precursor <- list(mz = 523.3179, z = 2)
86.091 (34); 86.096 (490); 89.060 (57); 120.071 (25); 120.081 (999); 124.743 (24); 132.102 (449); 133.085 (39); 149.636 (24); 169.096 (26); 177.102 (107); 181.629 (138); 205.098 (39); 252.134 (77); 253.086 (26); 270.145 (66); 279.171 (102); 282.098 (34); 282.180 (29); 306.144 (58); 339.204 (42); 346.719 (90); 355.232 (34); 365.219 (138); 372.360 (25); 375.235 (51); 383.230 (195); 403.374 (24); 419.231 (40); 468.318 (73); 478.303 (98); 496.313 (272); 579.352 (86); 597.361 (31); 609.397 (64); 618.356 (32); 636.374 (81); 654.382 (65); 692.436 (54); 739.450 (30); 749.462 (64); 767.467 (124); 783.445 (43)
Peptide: IPATIITGFL 99%
Formula: C51H84N10O13 | Error: -0.7 ppm | Share of listed intensity explained: 79% | Cleavages seen: 6 of 9 | Observed mass: 1044.621 Da | Cleavage: one end was not made by the enzyme | Residues whose order the peaks leave open: I1-A3, T7-G8
Interpreted peaks: 86.096 -> imm. L/I, 120.081 -> imm. F, 132.102 -> y1+, 169.096 -> int(PA), 177.102 -> int(GF-CO), 205.098 -> int(GF), 252.134 -> int(PAT-H2O), 270.145 -> int(PAT), 279.171 -> y2+, 282.180 -> b3+, 306.144 -> int(TGF), 355.232 -> a4+, 365.219 -> b4-H2O+, 383.230 -> b4+, 419.231 -> y4-H2O+, 468.318 -> a5+, 478.303 -> b5-H2O+, 496.313 -> b5+, 597.361 -> int(PATIIT), 609.397 -> b6+, 692.436 -> b7-H2O+, 749.462 -> b8-H2O+, 767.467 -> b8+

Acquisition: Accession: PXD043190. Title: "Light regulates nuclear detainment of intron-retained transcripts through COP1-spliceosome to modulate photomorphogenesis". The biological material was derived from Arabidopsis thaliana. The sample was digested using trypsin. The spectra come from Orbitrap Fusion, and fragmentation was by HCD.